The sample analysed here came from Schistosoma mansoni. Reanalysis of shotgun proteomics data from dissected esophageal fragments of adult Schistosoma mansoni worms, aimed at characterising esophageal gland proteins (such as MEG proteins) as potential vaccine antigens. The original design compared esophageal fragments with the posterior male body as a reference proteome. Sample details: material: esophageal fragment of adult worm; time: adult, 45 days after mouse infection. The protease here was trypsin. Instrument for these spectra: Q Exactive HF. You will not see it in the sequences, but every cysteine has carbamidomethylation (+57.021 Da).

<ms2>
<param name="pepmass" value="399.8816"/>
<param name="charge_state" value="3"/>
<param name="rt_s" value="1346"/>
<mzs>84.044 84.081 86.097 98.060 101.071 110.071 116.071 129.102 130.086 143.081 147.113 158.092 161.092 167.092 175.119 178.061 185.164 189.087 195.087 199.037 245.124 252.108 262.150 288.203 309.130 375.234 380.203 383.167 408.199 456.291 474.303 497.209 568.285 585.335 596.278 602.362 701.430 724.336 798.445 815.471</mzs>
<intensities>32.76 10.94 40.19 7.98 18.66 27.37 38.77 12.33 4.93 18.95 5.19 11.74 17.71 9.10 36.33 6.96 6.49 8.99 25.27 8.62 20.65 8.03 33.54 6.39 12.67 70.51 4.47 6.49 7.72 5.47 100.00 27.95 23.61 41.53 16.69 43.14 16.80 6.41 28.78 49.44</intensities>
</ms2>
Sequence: STGHNVQVISR (firm)
Formula: C49H84N18O17; Precursor error: -2.7 ppm; Intensity explained: 85%; Backbone bonds with an ion: 8 of 10; Precursor neutral mass: 1196.623 Da; Order not fixed by the main ion series: S1-T2, G3-H4
Annotation: y1 +R (175.119) | y2 +S (262.150) | y3 +I (375.234) | y4 +V (474.303) | y5 +Q (602.362) | y6 +V (701.430) | y7 +N (815.471) | b2 +ST (189.087) | b4 +GH (383.167) | b5 +N (497.209) | b6 +V (596.278) | b7 +Q (724.336) | y1-NH3 (158.092) | y2-NH3 (245.124) | y4-H2O (456.291) | y5-NH3 (585.335) | y7-NH3 (798.445) | a2 (161.092) | a6 (568.285) | int GH-CO (167.092) | int GH (195.087) | int HN (252.108) | int GHN (309.130) | int GHNV (408.199) | imm(Q-NH3) (84.044) | imm(L/I) (86.097) | imm(Q) (101.071) | imm(H) (110.071)